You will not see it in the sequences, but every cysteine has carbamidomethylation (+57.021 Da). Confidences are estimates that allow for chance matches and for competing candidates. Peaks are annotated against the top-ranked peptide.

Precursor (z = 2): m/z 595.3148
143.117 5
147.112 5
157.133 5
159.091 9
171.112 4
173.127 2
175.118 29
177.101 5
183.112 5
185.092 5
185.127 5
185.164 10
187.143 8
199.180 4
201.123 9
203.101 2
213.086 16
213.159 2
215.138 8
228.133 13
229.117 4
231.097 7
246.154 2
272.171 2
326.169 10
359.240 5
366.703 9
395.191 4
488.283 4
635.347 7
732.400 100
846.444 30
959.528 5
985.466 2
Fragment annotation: 175.12 y1; 246.15 y2; 359.24 y3; 488.28 y4; 635.35 y5; 732.40 y6; 366.70 y6++; 846.44 y7; 959.53 y8; 231.10 b2; 213.09 b2-H2O; 326.17 b3-H2O; 203.10 a2; 157.13 internal IA-CO; 185.13 internal IA; 187.14 internal TL-CO; 215.14 internal TL; 228.13 internal LN
Assignment: ETLNPFEIAR, near certain, 99%
Modifications: none | Chemical formula: C53H84N14O17 | Mass error: +1.0 ppm | Explained intensity: 77% | Measured neutral mass: 1188.615 Da

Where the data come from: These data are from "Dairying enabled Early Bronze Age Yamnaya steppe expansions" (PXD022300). Ancient dental calculus from individuals of the western Eurasian steppe, from the Eneolithic to the Late Bronze Age, was analysed by shotgun palaeoproteomics. The aim was to detect dietary milk proteins and their animal source, and to test whether dairying began at the start of the Early Bronze Age. Each run is one individual's calculus extract. Sample details: organism: Homo sapiens; material: dental calculus (ancient). Enzyme used for proteolysis: trypsin. Instrument: Q Exactive HF.